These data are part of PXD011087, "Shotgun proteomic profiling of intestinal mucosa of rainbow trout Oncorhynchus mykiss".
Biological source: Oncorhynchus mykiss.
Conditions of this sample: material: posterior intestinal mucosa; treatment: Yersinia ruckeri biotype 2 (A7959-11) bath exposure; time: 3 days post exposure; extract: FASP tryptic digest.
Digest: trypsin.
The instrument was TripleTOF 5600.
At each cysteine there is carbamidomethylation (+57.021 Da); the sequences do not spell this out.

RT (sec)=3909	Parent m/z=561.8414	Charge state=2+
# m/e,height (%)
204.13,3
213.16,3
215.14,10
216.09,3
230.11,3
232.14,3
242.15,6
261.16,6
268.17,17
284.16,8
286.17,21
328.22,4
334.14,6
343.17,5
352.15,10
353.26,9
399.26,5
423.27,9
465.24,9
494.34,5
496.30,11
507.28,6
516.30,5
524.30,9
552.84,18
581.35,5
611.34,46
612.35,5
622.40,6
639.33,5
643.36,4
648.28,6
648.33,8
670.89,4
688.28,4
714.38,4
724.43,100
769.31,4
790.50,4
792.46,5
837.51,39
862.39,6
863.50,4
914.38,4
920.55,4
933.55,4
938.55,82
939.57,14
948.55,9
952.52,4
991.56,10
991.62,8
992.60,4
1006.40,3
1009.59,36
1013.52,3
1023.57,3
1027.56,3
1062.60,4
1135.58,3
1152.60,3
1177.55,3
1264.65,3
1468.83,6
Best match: IATLISTYLK
Estimated probability: 99%
Not ruled out: none found
Modifications: none
Error: -1.2 ppm
Bonds covered: 8 of 9
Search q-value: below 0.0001
Precursor neutral mass: 1121.668 Da
Order not shown by the fragments: L9-K10
Fragment matches:
m/z 724.43: y6
m/z 938.55: y8
m/z 611.34: y5
m/z 837.51: y7
m/z 1009.59: y9
m/z 286.17: b3
m/z 552.84: prec-H2O^2
m/z 268.17: b3-H2O
m/z 496.30: y9-H2O^2
m/z 215.14: internal TL
m/z 352.15: internal STY
m/z 524.30: y4
m/z 423.27: y3
m/z 465.24: internal ISTY
m/z 507.28: y4-NH3
m/z 334.14: internal STY-H2O
m/z 399.26: b4
m/z 494.34: b5-H2O
m/z 863.50: b8
m/z 920.55: y8-H2O